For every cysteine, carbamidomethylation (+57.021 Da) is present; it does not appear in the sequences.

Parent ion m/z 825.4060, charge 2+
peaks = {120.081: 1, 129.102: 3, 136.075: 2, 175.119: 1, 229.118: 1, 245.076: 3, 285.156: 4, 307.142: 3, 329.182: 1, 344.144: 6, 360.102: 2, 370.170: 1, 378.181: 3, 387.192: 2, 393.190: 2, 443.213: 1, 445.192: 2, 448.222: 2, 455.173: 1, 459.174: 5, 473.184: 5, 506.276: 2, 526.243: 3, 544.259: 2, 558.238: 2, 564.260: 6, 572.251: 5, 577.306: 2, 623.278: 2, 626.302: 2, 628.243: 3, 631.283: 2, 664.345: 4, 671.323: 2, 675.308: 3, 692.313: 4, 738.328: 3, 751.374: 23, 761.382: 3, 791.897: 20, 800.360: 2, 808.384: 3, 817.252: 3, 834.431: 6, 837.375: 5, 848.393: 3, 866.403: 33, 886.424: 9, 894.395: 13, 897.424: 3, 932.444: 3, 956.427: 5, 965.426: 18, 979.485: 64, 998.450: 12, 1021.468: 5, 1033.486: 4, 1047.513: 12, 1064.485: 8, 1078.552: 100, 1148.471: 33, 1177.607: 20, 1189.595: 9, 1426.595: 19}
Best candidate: LDDEVVLDSSAIMSR
Est. probability: 0.99
Calculated monoisotopic mass: 1648.7978 Da
Precursor mass error: -0.2 ppm
Matched intensity: 54%
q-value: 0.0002
Measured neutral mass: 1648.797 Da
Residues whose order the peaks leave open: L1-D2, M13-S14
Ions assigned: y1 (175.12); y3 (393.19); y4 (506.28); y5 (577.31); y6 (664.35); y7 (751.37); y8 (866.40); y9 (979.49); y10 (1078.55); y11 (1177.61); b2 (229.12); b3 (344.14); b4 (473.18); b5 (572.25); b6 (671.32); y8-18 (848.39); b4-18 (455.17); a4 (445.19); a5 (544.26); int DE (245.08); int DDE (360.10); int DEVV (443.21); int DDEV (459.17)

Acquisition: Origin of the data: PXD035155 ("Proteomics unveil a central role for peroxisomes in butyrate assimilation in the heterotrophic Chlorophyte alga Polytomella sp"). Sample source (organism): Polytomella sp. SAG 198.80. Sample details: strain: SAG 198.80; material: cells; medium: HBP medium with butyrate (1 gC/L); time: exponential growth phase. The digest was prepared with trypsin. Instrument for these spectra: Q Exactive HF.